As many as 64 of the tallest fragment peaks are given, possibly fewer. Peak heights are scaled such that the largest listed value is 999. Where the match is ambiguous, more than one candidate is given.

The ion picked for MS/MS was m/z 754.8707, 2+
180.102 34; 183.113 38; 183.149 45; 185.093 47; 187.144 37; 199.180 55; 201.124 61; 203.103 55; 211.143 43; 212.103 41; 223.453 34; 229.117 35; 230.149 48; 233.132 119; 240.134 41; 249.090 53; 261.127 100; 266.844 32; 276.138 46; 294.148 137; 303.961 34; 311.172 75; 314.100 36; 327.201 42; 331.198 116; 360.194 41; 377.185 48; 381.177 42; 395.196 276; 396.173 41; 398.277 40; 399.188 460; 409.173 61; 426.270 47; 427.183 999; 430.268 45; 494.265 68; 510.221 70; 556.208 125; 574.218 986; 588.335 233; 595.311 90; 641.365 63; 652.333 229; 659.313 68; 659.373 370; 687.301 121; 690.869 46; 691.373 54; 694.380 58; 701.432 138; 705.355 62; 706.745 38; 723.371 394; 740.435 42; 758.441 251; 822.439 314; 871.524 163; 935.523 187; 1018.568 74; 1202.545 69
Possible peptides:
- [-17.0265]-QSDLM[+15.9949]IVAGTVTM[+15.9949]K (very high)
Modified residues: cyclisation to pyroglutamate on the N-terminus, oxidation on M5 and oxidation on M13 | Chemical formula: C63H109N15O23S2 | Theoretical neutral mass: 1507.7262 Da | Mass error: +0.4 ppm | Matched intensity: 83% | Bonds covered: 10 of 13 | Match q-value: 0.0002 | From protein: NADH-quinone oxidoreductase subunit B (nuoB, Q8KEC2) | Residues whose order the peaks leave open: Q1-D3, M13-K14
Assigned peaks: b_4 427.183 | b_5 574.218 | a_4 399.188 | y_7 723.371 | y_7-CH4SO 659.373 | y_8 822.439 | y_3 395.196 | y_8-CH4SO 758.441 | y_6-CH4SO 588.335 | y_6 652.333 | y_9 935.523 | y_9-CH4SO 871.524 | y_2 294.148 | b_5-H2O 556.208 | b_6 687.301 | internal LM[+15.9949]-CO 233.132 | y_3-CH4SO 331.198 | internal LM[+15.9949] 261.127 | y_5 595.311 | y_10-CH4SO 1018.568 | b_5-CH4SO 510.221 | y_4 494.265 | y_7-H2O 705.355 | internal TV 201.124 | b_4-H2O 409.173 | internal TM[+15.9949] 249.090 | y_2-CH4SO 230.149 | y_3-H2O 377.185 | y_2-H2O 276.138 | y_4-CH4SO 430.268 | internal M[+15.9949]IV 360.194 | internal TV-H2O 183.113 | b_3 314.100 | internal DL 229.117

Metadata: The sample comes from Chlorobaculum tepidum TLS. Conditions of this sample: material: extracellular sulfur globules; time: 20 hours post incubation. For digestion, trypsin was used. The fragmentation method was HCD.